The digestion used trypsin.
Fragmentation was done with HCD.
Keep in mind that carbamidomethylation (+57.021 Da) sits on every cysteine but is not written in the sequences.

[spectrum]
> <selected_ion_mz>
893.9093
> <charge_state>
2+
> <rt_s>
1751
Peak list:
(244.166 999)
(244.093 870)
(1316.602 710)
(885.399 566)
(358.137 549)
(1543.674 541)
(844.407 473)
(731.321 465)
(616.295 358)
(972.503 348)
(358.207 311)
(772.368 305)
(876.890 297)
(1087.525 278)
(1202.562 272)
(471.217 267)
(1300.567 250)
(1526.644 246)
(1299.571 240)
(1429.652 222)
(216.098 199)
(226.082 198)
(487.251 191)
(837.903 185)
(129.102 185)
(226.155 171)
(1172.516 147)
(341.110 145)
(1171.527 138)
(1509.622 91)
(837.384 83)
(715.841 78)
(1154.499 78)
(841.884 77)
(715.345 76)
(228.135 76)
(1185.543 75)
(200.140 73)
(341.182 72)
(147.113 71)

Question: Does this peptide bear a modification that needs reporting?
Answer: Modifications to report: none.

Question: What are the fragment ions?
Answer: 129.102 -> y1-H2O, 147.113 -> y1, 200.140 -> internal-NL-CO, 216.098 -> a2, 226.082 -> b2-H2O, 226.155 -> y2-H2O, 228.135 -> internal-NL, 244.093 -> b2, 244.166 -> y2, 341.110 -> b3-NH3, 341.182 -> y3-NH3, 358.137 -> b3, 358.207 -> y3, 471.217 -> b4, 487.251 -> y4, 616.295 -> y5, 715.345 -> y12(2+), 715.841 -> y12(2+) 13C, 731.321 -> y6, 772.368 -> y13(2+), 844.407 -> y7, 885.399 -> prec-NH3(2+), 972.503 -> y8, 1087.525 -> y9, 1154.499 -> b10-NH3, 1171.527 -> b10, 1185.543 -> y10-NH3, 1202.562 -> y10, 1299.571 -> y11-NH3, 1300.567 -> b11, 1316.602 -> y11, 1526.644 -> b13-NH3

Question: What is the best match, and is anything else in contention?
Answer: NENLNDDKLDEENPK
Match confidence: 99%

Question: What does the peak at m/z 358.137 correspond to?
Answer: Ion: b3. m/z: 358.137. Corresponds to the first 3 residues (NEN), charge 1+.

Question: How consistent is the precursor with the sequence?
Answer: The computed m/z is 893.9081; the error is therefore +1.3 ppm.

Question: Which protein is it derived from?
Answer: AT-rich interactive domain-containing protein 4A (ARID4A, P29374), residues 724 to 738.